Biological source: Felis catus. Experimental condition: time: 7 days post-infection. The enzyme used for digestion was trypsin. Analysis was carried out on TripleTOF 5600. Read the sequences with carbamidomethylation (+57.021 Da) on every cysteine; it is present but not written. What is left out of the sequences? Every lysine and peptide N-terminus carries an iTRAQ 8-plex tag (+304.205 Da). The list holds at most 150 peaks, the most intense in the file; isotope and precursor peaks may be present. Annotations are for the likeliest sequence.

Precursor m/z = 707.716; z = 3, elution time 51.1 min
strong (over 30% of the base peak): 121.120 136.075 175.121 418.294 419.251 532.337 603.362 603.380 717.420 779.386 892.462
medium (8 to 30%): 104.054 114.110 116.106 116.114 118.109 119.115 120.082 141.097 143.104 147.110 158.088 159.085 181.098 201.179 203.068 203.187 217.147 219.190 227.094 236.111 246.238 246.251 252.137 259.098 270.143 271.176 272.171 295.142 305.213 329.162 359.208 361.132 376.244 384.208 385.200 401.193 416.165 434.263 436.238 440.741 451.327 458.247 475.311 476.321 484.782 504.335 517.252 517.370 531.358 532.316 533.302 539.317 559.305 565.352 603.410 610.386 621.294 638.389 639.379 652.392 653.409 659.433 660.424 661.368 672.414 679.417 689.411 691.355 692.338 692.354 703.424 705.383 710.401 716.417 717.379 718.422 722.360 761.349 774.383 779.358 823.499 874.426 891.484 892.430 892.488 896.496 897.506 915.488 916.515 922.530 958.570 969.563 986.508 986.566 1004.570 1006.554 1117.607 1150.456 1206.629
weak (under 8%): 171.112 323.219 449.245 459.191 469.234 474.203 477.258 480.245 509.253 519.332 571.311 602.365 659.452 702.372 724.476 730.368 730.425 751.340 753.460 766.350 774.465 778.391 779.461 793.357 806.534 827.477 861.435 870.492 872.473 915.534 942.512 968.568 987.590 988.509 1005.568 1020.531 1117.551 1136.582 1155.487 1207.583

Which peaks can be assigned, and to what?
- 717.420: b4
- 419.251: b1
- 175.121: y1
- 603.380: b3
- 121.120: reporter ion
- 532.337: b2
- 118.109: reporter ion
- 897.506: b6-H2O
- 986.566: b7
- 1117.607: b8
- 1004.570: y9
- 305.213: whole tag
- 504.335: a2
- 114.110: reporter ion
- 761.349: y7-NH3
- 691.355: y6
- 271.176: y2-NH3
- 718.422: b4 M+1
- 104.054: immonium M
- 119.115: reporter ion
- 1206.629: y11
- 116.106: reporter ion
- 958.570: a7
- 559.305: y10-H2O++
- 116.114: reporter ion
- 891.484: y8
- 968.568: b7-H2O
- 915.534: b6
- 1005.568: y9 M+1
- 778.391: y7

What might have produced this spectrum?
1. NIANPTAMLLSASNMLR (confidence 99%)

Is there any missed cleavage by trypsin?
Zero missed sites.

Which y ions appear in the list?
y1, y6, y7, y8, y9 and y11.

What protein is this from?
Isocitrate dehydrogenase [NAD] subunit, mitochondrial (IDH3B, A0ABI7Z059), residues 318 to 334.

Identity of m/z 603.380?
At m/z 603.380: b3, corresponding to the first 3 residues (NIA), charge 1+.